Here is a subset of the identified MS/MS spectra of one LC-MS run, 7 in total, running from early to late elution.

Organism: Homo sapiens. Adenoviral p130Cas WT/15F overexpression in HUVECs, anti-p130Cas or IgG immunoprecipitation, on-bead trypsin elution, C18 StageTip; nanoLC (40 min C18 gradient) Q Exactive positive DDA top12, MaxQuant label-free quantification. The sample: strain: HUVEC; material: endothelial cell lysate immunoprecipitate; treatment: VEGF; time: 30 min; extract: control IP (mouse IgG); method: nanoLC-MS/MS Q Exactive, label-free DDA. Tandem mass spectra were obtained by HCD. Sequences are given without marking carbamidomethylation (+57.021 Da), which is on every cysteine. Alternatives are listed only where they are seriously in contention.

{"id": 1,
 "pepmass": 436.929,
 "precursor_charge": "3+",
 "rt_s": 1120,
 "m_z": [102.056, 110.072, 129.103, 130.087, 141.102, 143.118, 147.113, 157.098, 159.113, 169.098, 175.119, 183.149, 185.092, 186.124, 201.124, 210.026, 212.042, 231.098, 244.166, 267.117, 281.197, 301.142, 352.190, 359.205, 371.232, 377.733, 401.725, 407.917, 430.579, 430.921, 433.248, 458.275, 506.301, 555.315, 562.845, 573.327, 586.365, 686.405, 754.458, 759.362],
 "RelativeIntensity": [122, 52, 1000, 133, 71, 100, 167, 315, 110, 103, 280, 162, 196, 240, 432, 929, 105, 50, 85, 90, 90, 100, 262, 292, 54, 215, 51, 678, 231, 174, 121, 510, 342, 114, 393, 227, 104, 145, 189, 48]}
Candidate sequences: {"SPIKEPAKVSPR": "firm"}
Annotation:
  102.06 immonium E
  157.10 a2
  175.12 y1
  185.09 b2
  359.21 y3
  371.23 internal IKE
  377.73 y7^2+
  407.92 y11^3+
  430.92 prec-H2O^3+
  433.25 y8-H2O^2+
  458.28 y4
  506.30 y9^2+
  555.32 b5
  562.85 y10^2+
  586.37 y5
  754.46 y7

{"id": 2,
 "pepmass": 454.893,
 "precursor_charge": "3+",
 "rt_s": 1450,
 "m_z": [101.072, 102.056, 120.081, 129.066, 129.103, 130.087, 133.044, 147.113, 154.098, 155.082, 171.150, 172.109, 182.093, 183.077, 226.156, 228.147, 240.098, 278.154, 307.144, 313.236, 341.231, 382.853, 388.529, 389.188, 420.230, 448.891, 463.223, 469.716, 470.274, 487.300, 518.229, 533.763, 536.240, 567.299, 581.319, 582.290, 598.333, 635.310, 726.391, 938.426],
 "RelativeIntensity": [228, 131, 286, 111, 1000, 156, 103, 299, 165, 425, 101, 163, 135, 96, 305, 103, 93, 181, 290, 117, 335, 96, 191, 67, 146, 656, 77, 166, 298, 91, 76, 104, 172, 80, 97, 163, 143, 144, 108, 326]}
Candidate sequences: {"QAPKPCNFICK": "good"}
Annotation:
  101.07 a1
  120.08 immonium F
  129.10 y1-H2O
  130.09 y1-NH3
  133.04 immonium C(cam)
  147.11 y1
  172.11 a2
  182.09 b2-H2O
  183.08 b2-NH3
  226.16 internal PK
  307.14 y2
  388.53 y9^3+
  420.23 y3
  448.89 prec-H2O^3+
  463.22 b8-H2O^2+
  469.72 y7^2+
  533.76 y8^2+
  567.30 y4
  582.29 y9^2+
  938.43 y7

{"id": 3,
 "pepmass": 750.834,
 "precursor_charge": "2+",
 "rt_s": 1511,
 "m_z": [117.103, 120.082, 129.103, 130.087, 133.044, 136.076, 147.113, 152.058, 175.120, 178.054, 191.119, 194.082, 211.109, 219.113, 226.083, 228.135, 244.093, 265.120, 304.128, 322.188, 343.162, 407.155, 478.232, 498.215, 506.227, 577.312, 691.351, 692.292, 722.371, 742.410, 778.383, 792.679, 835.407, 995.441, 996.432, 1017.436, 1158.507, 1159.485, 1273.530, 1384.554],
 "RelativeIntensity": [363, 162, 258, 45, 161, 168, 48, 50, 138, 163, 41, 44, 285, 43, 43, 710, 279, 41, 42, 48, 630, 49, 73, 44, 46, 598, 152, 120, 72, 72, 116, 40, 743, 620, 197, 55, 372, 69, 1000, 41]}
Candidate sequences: {"VQDYCGSNPGTFR": "firm"}
Annotation:
  120.08 immonium F
  133.04 immonium C(cam)
  136.08 immonium Y
  175.12 y1
  211.11 b2-NH3
  228.14 b2
  244.09 internal QD
  322.19 y2
  343.16 b3
  407.16 internal QDY
  478.23 a4
  506.23 b4
  577.31 y5
  691.35 y6
  692.29 y12-H2O^2+
  778.38 y7
  835.41 y8
  995.44 y9
  1158.51 y10
  1273.53 y11
  1384.55 y12-NH3

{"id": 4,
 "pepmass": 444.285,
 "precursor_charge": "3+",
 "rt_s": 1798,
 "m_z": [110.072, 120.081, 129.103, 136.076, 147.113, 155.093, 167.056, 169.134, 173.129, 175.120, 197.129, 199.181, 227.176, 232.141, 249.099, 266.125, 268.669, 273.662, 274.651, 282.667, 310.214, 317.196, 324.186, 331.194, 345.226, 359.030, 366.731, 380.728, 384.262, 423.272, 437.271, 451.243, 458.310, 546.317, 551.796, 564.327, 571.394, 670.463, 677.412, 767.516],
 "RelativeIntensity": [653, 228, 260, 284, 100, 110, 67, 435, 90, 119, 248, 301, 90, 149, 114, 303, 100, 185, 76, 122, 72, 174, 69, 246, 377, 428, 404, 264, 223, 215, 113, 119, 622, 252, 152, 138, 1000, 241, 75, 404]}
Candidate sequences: {"HQGKLPVLLLGR": "firm"}
Annotation:
  110.07 immonium H
  169.13 internal PV-CO
  175.12 y1
  197.13 internal PV
  199.18 internal LL-CO
  227.18 internal LL
  232.14 y2
  249.10 b2-NH3
  266.13 b2
  273.66 b5-H2O^2+
  282.67 b5^2+
  310.21 internal LPV
  331.19 b6^2+
  345.23 y3
  380.73 b7^2+
  384.26 y7^2+
  437.27 b8^2+
  451.24 b4
  458.31 y4
  546.32 b5-H2O
  564.33 b5
  571.39 y5
  670.46 y6
  767.52 y7

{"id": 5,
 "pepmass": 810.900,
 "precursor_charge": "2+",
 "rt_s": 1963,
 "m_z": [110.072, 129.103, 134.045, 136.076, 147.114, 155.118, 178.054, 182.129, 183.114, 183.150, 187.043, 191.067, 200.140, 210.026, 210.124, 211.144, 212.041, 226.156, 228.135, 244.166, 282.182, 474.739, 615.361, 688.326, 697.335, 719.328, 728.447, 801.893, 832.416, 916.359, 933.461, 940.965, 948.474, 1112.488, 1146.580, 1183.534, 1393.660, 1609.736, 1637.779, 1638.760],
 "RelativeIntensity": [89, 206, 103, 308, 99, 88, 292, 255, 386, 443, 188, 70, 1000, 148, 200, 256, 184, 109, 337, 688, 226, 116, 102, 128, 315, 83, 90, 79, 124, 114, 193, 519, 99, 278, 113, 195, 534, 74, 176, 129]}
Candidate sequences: {"QVPIAPVHLSSEDGGD": "good"}
Annotation:
  110.07 immonium H
  134.05 y1
  191.07 y2
  200.14 a2
  210.12 b2-H2O
  228.14 b2
  282.18 internal PIA
  615.36 internal PIAPVH
  688.33 y14-H2O^2+
  697.34 y14^2+
  801.89 prec-H2O^2+
  916.36 y9
  1112.49 y11
  1183.53 y12
  1393.66 y14

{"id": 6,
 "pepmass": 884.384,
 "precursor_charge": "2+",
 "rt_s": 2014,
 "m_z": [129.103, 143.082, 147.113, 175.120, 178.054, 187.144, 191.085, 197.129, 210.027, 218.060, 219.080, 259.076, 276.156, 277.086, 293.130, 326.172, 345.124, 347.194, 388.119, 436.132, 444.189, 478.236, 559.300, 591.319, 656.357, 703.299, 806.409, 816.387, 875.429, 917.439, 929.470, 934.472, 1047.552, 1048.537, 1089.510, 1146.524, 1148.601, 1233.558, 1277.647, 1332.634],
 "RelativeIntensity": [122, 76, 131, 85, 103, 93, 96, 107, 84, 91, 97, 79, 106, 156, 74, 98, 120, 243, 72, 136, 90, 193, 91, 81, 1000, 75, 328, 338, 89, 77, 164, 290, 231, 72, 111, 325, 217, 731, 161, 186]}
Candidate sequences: {"SMGCVSGCLCPPGMVR": "firm"}
Annotation:
  175.12 y1
  191.09 a2
  218.06 internal GC
  219.08 b2
  436.13 b4
  559.30 y5
  656.36 y6
  816.39 y7
  929.47 y8
  1089.51 y9
  1146.52 y10
  1233.56 y11
  1332.63 y12

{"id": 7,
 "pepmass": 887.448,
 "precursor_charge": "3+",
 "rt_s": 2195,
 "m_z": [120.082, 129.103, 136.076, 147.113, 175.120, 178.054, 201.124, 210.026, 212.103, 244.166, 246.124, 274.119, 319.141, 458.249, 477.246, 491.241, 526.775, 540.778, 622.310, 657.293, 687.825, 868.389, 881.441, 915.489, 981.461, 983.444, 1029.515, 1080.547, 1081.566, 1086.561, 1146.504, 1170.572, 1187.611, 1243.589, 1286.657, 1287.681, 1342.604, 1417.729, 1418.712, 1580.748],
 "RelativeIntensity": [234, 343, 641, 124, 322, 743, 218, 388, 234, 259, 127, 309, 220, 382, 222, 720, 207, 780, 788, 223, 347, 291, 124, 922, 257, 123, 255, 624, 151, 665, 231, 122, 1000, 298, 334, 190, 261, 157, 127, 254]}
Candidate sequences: {"GDREQAPNLVYMVTGNPASDEIKR": "good"}
Annotation:
  136.08 immonium Y
  175.12 y1
  201.12 internal VT
  212.10 internal PN
  458.25 y8^2+
  491.24 b9^2+
  540.78 b10^2+
  622.31 b11^2+
  657.29 b6
  687.83 b12^2+
  868.39 b8
  881.44 prec-H2O^3+
  915.49 y8
  981.46 b9
  1029.52 y9
  1080.55 b10
  1086.56 y10
  1170.57 y11-NH3
  1187.61 y11
  1243.59 b11
  1286.66 y12
  1417.73 y13
  1580.75 y14